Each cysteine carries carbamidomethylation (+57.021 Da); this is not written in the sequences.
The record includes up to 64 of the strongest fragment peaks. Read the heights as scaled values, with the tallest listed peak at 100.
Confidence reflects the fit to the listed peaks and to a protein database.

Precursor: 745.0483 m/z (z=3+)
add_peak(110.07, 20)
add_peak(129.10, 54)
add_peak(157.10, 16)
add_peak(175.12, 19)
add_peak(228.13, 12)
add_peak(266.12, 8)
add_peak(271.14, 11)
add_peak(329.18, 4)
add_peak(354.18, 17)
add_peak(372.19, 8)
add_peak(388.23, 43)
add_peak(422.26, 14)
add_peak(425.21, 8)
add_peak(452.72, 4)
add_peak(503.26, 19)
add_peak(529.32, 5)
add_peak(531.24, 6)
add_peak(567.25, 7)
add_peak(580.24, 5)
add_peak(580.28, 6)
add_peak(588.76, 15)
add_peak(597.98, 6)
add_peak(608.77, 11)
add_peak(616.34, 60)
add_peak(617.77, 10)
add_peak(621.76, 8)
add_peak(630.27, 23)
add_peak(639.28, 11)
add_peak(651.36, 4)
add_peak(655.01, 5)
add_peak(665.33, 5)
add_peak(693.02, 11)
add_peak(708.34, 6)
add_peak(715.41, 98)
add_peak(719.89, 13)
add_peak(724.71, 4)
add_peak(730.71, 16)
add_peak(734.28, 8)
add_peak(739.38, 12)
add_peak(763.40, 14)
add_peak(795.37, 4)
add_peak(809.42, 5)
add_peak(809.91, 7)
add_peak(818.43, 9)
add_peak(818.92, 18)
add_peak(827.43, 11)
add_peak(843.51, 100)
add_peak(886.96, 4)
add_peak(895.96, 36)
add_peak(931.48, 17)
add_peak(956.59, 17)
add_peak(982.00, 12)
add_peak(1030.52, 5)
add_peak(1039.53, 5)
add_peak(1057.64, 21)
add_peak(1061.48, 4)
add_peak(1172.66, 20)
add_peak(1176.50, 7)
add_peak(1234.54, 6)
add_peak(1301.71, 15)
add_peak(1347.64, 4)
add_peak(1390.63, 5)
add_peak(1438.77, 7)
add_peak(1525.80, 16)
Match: (ac)-LN(deam)TAHQSHEDTIKVIDNVR - 0.99
Calculated monoisotopic mass: 2232.1135 Da
Precursor error: +4.3 ppm
Intensity explained: 73%
Bonds covered: 17 of 18
Order not shown by the fragments: N17-V18
Peak annotations: 843.51 [y7] | 715.41 [y6] | 616.34 [y5] | 388.23 [y3] | 895.96 [y15++] | 630.27 [b11-H2O++] | 1057.64 [y9] | 1172.66 [y10] | 110.07 [imm. H] | 175.12 [y1] | 503.26 [y4] | 818.92 [y14-NH3++] | 956.59 [y8] | 931.48 [y16++] | 1525.80 [y13] | 1301.71 [y11] | 588.76 [b10++] | 422.26 [y7++] | 763.40 [y13++] | 719.89 [y12++] | 739.38 [precursor-NH3+++] | 982.00 [y17++] | 827.43 [y14++] | 639.28 [b11++] | 818.43 [y14-H2O++] | 266.12 [int HQ] | 1176.50 [b10] | 1438.77 [y12] | 531.24 [b9++] | 1390.63 [b12] | 655.01 [y17+++] | 580.24 [b10-NH3++] | 1030.52 [y18-H2O++] | 1039.53 [y18++] | 529.32 [y9++] | 886.96 [y15-H2O++] | 651.36 [y11++]

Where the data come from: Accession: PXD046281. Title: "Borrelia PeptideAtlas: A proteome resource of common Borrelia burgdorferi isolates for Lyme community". Species: Borreliella burgdorferi. The sample: run type: fraction series; strain: B31-5A4; extract: total proteome, high pH reversed-phase fractionation; fraction: fraction 1.